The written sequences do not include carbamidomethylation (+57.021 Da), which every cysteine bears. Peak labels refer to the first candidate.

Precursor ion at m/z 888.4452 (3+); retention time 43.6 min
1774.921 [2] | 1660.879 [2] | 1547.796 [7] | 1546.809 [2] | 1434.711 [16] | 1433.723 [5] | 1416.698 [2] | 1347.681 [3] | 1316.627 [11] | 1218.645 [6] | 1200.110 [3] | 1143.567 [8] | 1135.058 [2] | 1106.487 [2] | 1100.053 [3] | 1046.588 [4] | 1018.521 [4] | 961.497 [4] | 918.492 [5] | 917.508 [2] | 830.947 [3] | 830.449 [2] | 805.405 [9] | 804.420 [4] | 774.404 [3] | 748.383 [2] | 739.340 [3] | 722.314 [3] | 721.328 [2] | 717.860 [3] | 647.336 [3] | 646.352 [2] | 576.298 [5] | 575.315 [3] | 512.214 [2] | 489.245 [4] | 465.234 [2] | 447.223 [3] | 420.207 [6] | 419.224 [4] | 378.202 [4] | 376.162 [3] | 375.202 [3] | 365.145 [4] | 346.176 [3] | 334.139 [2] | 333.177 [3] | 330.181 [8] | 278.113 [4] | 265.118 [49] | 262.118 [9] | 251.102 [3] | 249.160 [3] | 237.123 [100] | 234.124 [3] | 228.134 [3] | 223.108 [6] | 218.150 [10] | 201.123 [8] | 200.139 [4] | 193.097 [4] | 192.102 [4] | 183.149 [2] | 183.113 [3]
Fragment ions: y2-H2O = 200.139, y2-NH3 = 201.123, y2 = 218.150, internal-SY-CO = 223.108, internal-NL = 228.134, internal-NF-CO = 234.124, a2 = 237.123, internal-SY = 251.102, internal-NF = 262.118, b2 = 265.118, internal-YN = 278.113, y3 = 333.177, internal-SYN = 365.145, internal-FNL = 375.202, internal-NFN = 376.162, b3 = 378.202, y4 = 420.207, b4-H2O = 447.223, b4 = 465.234, internal-NFNL = 489.245, internal-SYNF = 512.214, y6 = 576.298, y7 = 647.336, y15(2+) = 717.860, y8 = 748.383, y16(2+) = 774.404, y9 = 805.405, y17(2+) = 830.947, y10 = 918.492, y19(2+) = 961.497, y20(2+) = 1018.521, y11 = 1046.588, y21(2+) = 1100.053, y22-NH3(2+) = 1135.058, y22(2+) = 1143.567, y23(2+) = 1200.110, y13 = 1218.645, y14 = 1347.681, y15-H2O = 1416.698, y15 = 1434.711, y16 = 1547.796, y17 = 1660.879, y18 = 1774.921
Likeliest peptide: TYISYNFNLISEGDKLGTAGVSN(deam)AK
Conf.: confident, 99%
Modifications: deamidation on N23; Monoisotopic mass: 2662.3126 Da; Mass error: +0.4 ppm; Share of listed intensity explained: 82%; Cleavages seen: 20 of 24; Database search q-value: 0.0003; Source protein: Major outer membrane protein OmpU (ompU, B6END2); Position in protein: 291-315; Precursor neutral mass: 2662.314 Da

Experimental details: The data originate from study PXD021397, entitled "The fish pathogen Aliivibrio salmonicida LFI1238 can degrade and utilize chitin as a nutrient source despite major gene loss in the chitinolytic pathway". This one is from Aliivibrio salmonicida LFI1238. The sample: strain: LFI1238; medium: minimal medium with 1% beta-chitin as sole carbon source; time: mid-exponential phase. Enzyme used for proteolysis: trypsin. The mass spectrometer used was Q Exactive, with HCD as the fragmentation method.